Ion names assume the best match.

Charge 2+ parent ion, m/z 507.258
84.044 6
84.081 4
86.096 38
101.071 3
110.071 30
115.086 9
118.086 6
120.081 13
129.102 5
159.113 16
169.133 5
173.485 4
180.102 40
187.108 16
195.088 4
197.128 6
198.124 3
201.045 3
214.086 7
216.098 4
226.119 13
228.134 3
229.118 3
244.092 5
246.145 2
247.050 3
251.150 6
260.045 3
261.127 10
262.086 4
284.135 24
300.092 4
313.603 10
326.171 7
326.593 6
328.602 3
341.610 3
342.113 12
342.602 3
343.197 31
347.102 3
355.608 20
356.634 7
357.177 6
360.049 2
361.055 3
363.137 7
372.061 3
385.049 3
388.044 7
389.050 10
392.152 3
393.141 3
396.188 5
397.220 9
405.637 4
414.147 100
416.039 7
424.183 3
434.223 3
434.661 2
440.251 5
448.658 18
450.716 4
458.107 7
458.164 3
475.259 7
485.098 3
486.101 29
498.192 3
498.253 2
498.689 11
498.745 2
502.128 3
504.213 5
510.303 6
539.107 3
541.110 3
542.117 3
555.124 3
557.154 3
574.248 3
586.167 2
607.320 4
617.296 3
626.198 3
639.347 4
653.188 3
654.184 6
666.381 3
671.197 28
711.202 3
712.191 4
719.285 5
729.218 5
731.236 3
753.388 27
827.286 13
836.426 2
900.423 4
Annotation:
E-H2O immonium 84.044
L/I immonium 86.096
H immonium 110.071
b2-CH4SO 197.128
b2 261.127
y3 284.135
internal-NEI 357.177
y4 397.220
b7(2+) 434.223
y8(2+) 450.716
prec-CH4SO(2+) 475.259
prec-H2O(2+) 498.253
prec-NH3(2+) 498.745
b4 504.213
y5 510.303
b5 617.296
y6 639.347
b6-CH4SO 666.381
y7 753.388
y8-CH4SO 836.426
y8 900.423
Peptide: LM[Oxidation]NEILHGA (firm)
Mods: oxidation on M2; Molecular formula: C43H72N12O14S; Monoisotopic mass: 1012.5012 Da; Explained intensity: 24%; Source protein: N-acetyltaurine hydrolase (PTER, Q96BW5); Protein's organism: Homo sapiens; Precursor neutral mass: 1012.501 Da; Residues the ladder does not order: G8-A9

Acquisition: Sample organism: Homo sapiens. Conditions of this sample: run type: fraction series; strain: SK-N-MC expressing HLA-A*02:01; material: cells; health: Ewing sarcoma; treatment: interferon gamma; dose: 100 IU/mL; time: 24 h; extract: HLA class I peptides (bb7.2 immunoprecipitation); fraction: 10. Enzyme: none (no digestion step). Run on Orbitrap Fusion, fragmented with HCD.